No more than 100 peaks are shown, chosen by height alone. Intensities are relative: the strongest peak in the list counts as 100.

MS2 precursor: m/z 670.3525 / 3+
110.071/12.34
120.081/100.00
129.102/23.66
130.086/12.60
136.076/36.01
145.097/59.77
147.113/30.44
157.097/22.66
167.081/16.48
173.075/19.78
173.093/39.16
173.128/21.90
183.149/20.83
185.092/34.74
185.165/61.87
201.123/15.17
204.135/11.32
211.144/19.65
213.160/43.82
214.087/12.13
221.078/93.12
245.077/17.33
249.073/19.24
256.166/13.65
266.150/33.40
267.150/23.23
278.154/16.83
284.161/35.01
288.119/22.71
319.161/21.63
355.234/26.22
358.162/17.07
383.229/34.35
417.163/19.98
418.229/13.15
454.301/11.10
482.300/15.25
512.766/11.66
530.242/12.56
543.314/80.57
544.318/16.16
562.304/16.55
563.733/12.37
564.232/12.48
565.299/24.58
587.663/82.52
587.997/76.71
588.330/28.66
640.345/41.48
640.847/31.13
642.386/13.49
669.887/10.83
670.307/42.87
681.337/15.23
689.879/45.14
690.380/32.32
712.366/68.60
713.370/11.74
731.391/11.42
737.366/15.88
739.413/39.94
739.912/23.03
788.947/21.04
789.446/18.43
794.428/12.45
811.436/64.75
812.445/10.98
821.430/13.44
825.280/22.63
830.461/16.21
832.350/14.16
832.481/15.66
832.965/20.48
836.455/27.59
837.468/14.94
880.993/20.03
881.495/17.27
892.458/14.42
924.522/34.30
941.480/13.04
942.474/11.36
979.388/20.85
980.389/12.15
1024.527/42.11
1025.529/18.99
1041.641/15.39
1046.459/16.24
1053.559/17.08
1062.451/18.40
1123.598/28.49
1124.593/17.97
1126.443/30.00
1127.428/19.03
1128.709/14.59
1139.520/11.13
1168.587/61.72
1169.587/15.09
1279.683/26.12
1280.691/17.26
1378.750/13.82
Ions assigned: y1 +K = 147.113, y5 = 543.314, y6 +V = 642.386, y8 +GH = 836.455, y10 +GM = 1024.527, y10(2+) = 512.766, y11 +V = 1123.598, y11(2+) = 562.304, y13 +GV = 1279.683, y13(2+) = 640.345, y14 +V = 1378.750, y14(2+) = 689.879, y15(2+) +V = 739.413, y16(2+) +V = 788.947, y18(2+) +PS = 880.993, y18(3+) = 587.663, b2 +C[Methylthio]V = 249.073, y1-18 = 129.102, y1-17 = 130.086, a2 = 221.078, int VVG = 256.166, int VPS-18 = 266.150, int VPS = 284.161, int VVVG = 355.234, int VPSV = 383.229, int PSVVV = 482.300, Imm-H = 110.071, y5 isotope = 544.318, y18(3+) isotope = 587.997, y18(3+) 2nd isotope = 588.330, y13(2+) isotope = 640.847, y14(2+) isotope = 690.380, y15(2+) isotope = 739.912, y16(2+) isotope = 789.446, y18(2+) isotope = 881.495, y10 isotope = 1025.529, y11 isotope = 1124.593, y13 isotope = 1280.691
Match: C[Methylthio]VPSVVVGVVGMGHVPGIEK (very strong, 99%)
Molecular formula: C88H149N23O24S3
Calculated mass: 2008.0308 Da
Precursor error: +2.4 ppm
Bonds covered: 11 of 19
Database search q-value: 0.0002
From protein: TraB domain containing (Trabd, A0ABK0M1Y9)
Organism: Rattus norvegicus
Precursor neutral mass: 2008.036 Da

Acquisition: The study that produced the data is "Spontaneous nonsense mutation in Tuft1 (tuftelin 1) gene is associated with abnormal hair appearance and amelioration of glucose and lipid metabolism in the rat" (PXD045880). Organism: Rattus norvegicus. Experimental condition: strain: BXH6 recombinant inbred; material: liver; genotype: Tuft1 nonsense mutant. The protein sample was treated with trypsin for digestion. Data were collected with HCD fragmentation on Orbitrap Exploris 480.